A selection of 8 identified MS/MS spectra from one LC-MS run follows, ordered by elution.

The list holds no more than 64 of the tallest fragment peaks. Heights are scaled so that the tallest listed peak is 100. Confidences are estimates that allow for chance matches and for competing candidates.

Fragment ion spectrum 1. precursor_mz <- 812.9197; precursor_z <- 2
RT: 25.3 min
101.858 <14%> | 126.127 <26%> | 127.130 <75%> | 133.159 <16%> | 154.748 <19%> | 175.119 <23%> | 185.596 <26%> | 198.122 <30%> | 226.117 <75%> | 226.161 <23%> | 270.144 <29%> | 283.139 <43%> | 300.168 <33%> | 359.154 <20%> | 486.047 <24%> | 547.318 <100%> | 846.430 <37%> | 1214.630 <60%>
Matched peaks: 175.119 -> y1 | 547.318 -> y5 | 846.430 -> y8 | 1214.630 -> y12 | 226.117 -> b2 | 283.139 -> b3 | 198.122 -> a2 | 270.144 -> int PTA
Match: PQGQPTAVPSDGLTTR
ID confidence: 90%
Elemental formula: C68H113N21O25 | Precursor mass error: +2.0 ppm | Matched intensity: 59% | Backbone bonds with an ion: 6 of 15 | Protein match: Cob(I)yrinic acid a,c-diamide adenosyltransferase (cobO, A0AA45L3Y9)

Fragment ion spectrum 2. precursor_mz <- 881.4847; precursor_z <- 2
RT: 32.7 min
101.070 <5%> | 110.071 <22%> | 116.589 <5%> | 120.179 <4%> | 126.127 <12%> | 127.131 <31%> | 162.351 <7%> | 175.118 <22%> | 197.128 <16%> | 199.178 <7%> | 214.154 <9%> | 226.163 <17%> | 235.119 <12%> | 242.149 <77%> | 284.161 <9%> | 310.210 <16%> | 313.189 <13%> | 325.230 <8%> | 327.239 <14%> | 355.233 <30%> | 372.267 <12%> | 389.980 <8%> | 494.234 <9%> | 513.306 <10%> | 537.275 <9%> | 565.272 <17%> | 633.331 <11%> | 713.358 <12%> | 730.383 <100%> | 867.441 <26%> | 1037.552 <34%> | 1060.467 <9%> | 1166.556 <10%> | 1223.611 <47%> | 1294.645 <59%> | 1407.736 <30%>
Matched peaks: 175.118 -> y1 | 633.331 -> y6 | 730.383 -> y7 | 867.441 -> y8 | 1037.552 -> y10 | 1223.611 -> y12 | 1294.645 -> y13 | 1407.736 -> y14 | 242.149 -> b3 | 355.233 -> b4 | 713.358 -> y7-NH3 | 101.070 -> a2 | 214.154 -> a3 | 327.239 -> a4 | 235.119 -> int HP | 110.071 -> immonium H
Match: AGILLAGEGLHPSSNAVR
ID confidence: 99%
Elemental formula: C76H128N24O24 | Precursor mass error: +0.9 ppm | Matched intensity: 69% | Backbone bonds with an ion: 9 of 17 | Protein match: YciI family protein (KCV87_24915, A0AA45L3T0)

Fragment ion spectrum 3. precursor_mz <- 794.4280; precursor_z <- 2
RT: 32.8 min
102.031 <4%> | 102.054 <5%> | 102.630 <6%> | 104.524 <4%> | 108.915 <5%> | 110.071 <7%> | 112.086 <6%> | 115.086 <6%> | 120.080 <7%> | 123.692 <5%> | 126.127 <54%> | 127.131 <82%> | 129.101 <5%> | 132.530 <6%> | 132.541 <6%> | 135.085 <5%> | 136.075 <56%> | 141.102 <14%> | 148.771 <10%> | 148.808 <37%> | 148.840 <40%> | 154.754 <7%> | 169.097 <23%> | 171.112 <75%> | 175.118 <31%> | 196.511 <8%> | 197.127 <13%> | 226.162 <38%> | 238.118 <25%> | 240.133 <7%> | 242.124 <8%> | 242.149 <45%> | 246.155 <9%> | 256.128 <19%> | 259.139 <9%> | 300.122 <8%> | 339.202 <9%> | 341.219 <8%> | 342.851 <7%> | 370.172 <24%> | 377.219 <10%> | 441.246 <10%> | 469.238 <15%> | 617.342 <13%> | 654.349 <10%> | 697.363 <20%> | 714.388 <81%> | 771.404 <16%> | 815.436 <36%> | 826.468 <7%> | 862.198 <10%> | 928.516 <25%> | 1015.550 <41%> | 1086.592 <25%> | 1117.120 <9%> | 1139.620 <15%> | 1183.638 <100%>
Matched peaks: 175.118 -> y1 | 246.155 -> y2 | 714.388 -> y7 | 815.436 -> y8 | 928.516 -> y9 | 1015.550 -> y10 | 1086.592 -> y11 | 1183.638 -> y12 | 171.112 -> b2 | 242.149 -> b3 | 697.363 -> y7-NH3 | 141.102 -> int PA-CO | 169.097 -> int PA | 238.118 -> int PAS-H2O | 256.128 -> int PAS | 370.172 -> int PGSQ | 469.238 -> int PGSQV | 112.086 -> immonium R-NH3 | 136.075 -> immonium Y
Match: LGAYPASLTPGSQVAR
ID confidence: 99%
Elemental formula: C70H114N20O22 | Precursor mass error: -0.1 ppm | Matched intensity: 57% | Backbone bonds with an ion: 10 of 15 | Protein match: CTP synthase (pyrG, A0AA45L4P9)

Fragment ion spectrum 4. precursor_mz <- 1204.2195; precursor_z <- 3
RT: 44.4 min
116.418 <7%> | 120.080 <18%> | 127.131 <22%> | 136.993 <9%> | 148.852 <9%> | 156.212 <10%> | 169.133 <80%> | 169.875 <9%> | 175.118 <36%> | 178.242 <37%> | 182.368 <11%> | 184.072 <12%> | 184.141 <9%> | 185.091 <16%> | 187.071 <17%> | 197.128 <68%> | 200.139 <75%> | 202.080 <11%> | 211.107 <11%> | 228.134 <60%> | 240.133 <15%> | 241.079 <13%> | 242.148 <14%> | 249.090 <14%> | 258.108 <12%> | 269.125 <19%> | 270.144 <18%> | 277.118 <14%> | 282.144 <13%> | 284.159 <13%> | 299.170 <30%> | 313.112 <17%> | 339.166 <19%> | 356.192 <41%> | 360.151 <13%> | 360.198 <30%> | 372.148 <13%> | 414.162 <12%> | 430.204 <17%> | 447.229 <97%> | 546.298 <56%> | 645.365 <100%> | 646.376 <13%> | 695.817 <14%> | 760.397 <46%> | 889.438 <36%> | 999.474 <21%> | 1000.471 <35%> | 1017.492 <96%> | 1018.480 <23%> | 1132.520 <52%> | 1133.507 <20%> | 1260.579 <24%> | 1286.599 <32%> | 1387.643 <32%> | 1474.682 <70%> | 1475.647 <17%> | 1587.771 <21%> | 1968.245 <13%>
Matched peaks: 175.118 -> y1 | 360.198 -> y3 | 447.229 -> y4 | 546.298 -> y5 | 645.365 -> y6 | 760.397 -> y7 | 889.438 -> y8 | 1017.492 -> y9 | 1132.520 -> y10 | 228.134 -> b2 | 299.170 -> b3 | 356.192 -> b4 | 430.204 -> y4-NH3 | 999.474 -> y9-H2O | 1000.471 -> y9-NH3 | 1387.643 -> y13-CH4SO | 1474.682 -> y14-CH4SO | 211.107 -> b2-NH3 | 282.144 -> b3-NH3 | 339.166 -> b4-NH3 | 1286.599 -> b13-H2O | 200.139 -> a2 | 169.133 -> int PV-CO | 184.072 -> int NS-H2O | 185.091 -> int SP | 187.071 -> int AD | 197.128 -> int PV | 202.080 -> int NS | 242.148 -> int LAG | 249.090 -> int TM[+15.9949] | 258.108 -> int QE | 277.118 -> int EF | 284.159 -> int SPV | 372.148 -> int ADAN | 120.080 -> immonium F
Match: NLAGIADANSTEFEEGGSPVISTM[+15.9949]ADQEDVVSGQR
ID confidence: 90%
Elemental formula: C148H236N42O61S | Precursor mass error: -0.3 ppm | Matched intensity: 78% | Backbone bonds with an ion: 12 of 34 | Protein match: CTP synthase (pyrG, A0AA45L4P9)

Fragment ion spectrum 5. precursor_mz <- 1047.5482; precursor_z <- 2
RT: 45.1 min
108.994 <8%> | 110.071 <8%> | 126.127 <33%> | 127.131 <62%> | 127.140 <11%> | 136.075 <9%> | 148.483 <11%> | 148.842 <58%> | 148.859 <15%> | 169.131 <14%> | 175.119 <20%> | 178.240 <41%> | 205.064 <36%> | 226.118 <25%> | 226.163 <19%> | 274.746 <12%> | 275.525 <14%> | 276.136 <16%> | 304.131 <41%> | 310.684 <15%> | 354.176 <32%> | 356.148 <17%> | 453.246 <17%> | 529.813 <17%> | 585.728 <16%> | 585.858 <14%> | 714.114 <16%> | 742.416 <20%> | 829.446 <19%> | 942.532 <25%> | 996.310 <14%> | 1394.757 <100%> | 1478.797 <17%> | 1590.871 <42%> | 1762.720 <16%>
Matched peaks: 175.119 -> y1 | 742.416 -> y6 | 829.446 -> y7 | 942.532 -> y8 | 1394.757 -> y12 | 1590.871 -> y14 | 205.064 -> b2 | 304.131 -> b3 | 276.136 -> a3 | 354.176 -> int PQQ | 356.148 -> int PEE | 453.246 -> int VPQQ
Match: M[+15.9949]GVEAPVPQQVLSPEELVR
ID confidence: 90%
Elemental formula: C91H152N24O30S | Precursor mass error: -0.4 ppm | Matched intensity: 45% | Backbone bonds with an ion: 8 of 18 | Protein match: MoxR family ATPase (KCV87_09280, A0AA45LAB7)

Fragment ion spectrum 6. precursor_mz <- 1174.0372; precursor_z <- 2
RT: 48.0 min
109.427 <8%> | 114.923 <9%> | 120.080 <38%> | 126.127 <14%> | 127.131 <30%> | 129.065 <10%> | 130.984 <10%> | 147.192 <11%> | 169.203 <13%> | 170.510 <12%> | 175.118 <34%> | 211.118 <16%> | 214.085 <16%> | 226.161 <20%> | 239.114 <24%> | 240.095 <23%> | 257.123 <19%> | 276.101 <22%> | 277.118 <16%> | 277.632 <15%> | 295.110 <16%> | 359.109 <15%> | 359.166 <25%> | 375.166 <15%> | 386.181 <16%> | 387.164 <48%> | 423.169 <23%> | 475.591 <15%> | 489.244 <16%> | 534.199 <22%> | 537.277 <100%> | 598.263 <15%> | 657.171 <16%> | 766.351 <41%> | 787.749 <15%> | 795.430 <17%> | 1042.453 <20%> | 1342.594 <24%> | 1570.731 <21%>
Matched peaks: 175.118 -> y1 | 537.277 -> y5 | 766.351 -> y8 | 1042.453 -> y10 | 257.123 -> b2 | 239.114 -> b2-H2O | 240.095 -> b2-NH3 | 386.181 -> b3-H2O | 387.164 -> b3-NH3 | 534.199 -> b4-NH3 | 129.065 -> int AG | 276.101 -> int M[+15.9949]Q | 277.118 -> int FE | 295.110 -> int FM[+15.9949] | 375.166 -> int M[+15.9949]QV | 423.169 -> int QFM[+15.9949] | 120.080 -> immonium F
Match: QQFM[+15.9949]QVVEAEVFEGGDAGFSR
ID confidence: 90%
Elemental formula: C102H151N27O35S | Precursor mass error: +0.5 ppm | Matched intensity: 58% | Backbone bonds with an ion: 5 of 20 | Protein match: EF-hand domain-containing protein (KCV87_01120, A0AA45L7K1)

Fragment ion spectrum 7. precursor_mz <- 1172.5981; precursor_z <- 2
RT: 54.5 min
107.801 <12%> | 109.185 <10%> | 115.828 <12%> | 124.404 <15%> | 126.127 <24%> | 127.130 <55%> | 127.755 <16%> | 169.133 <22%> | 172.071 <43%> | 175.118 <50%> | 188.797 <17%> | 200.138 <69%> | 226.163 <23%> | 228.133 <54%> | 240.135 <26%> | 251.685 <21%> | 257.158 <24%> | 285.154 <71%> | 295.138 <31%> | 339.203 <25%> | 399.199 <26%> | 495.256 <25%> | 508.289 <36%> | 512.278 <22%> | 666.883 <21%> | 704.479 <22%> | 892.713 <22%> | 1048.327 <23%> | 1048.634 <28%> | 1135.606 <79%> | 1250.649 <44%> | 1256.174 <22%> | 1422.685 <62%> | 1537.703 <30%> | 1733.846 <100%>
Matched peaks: 175.118 -> y1 | 508.289 -> y4 | 1135.606 -> y11 | 1250.649 -> y12 | 1422.685 -> y14 | 1537.703 -> y15 | 1733.846 -> y17 | 228.133 -> b2 | 285.154 -> b3 | 399.199 -> b4 | 512.278 -> b5 | 495.256 -> b5-NH3 | 200.138 -> a2 | 257.158 -> a3 | 172.071 -> int GN
Match: NIGNLVPVDGDDSVAAAVEYAVR
ID confidence: 99%
Elemental formula: C101H162N28O36 | Precursor mass error: +4.7 ppm | Matched intensity: 62% | Backbone bonds with an ion: 11 of 22 | Protein match: carbonic anhydrase (KCV87_27520, A0AA45R2W1)

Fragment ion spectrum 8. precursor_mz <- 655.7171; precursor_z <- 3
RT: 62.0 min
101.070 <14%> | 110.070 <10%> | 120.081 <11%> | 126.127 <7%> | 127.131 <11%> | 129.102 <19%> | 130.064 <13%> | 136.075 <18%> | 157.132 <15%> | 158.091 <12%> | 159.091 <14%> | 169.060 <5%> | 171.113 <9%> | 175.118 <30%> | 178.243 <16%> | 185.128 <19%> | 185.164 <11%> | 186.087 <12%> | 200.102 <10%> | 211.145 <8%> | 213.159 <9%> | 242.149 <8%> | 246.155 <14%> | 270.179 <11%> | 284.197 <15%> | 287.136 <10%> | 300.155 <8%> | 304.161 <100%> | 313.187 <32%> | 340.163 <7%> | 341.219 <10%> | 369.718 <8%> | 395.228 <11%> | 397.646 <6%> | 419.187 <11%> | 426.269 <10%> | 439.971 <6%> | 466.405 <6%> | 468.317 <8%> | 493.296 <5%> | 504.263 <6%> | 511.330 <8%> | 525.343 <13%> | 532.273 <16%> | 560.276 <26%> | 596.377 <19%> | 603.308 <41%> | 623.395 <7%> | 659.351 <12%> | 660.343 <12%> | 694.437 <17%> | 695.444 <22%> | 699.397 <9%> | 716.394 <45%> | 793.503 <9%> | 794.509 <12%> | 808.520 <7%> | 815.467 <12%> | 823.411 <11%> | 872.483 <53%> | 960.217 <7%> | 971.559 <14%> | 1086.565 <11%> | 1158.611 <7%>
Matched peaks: 175.118 -> y1 | 304.161 -> y2 | 419.187 -> y3 | 532.273 -> y4 | 603.308 -> y5 | 716.394 -> y6 | 815.467 -> y7 | 872.483 -> y8 | 971.559 -> y9 | 1086.565 -> y10 | 185.128 -> b2 | 313.187 -> b3 | 426.269 -> b4 | 525.343 -> b5 | 596.377 -> b6 | 695.444 -> b7 | 808.520 -> b8 | 158.091 -> y1-NH3 | 287.136 -> y2-NH3 | 157.132 -> a2 | 171.113 -> int VA | 185.164 -> int LV-CO | 200.102 -> int AQ | 213.159 -> int LV | 242.149 -> int QL | 270.179 -> int VAV | 284.197 -> int LVA | 300.155 -> int LAD | 341.219 -> int QLV | 101.070 -> immonium Q
Match: LAQLVAVLADVGVLALDER
ID confidence: 99%
Elemental formula: C88H153N23O27 | Precursor mass error: -0.6 ppm | Matched intensity: 63% | Backbone bonds with an ion: 17 of 18 | Protein match: O-methyltransferase family 2 (KCV87_04075, A0A1U9Y7P9)

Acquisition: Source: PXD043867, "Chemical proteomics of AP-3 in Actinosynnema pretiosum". The sample comes from Actinosynnema pretiosum. Experimental condition: strain: ATCC 31280; material: mycelium cell lysate; genotype: wild type; extract: photoaffinity probe pull-down, streptavidin enrichment; tmt mix: dead-YNE control probe (126) and QG-YNE AP-3 probe (127). The proteins underwent trypsin digestion. Spectra were recorded on Orbitrap Fusion Lumos using HCD fragmentation.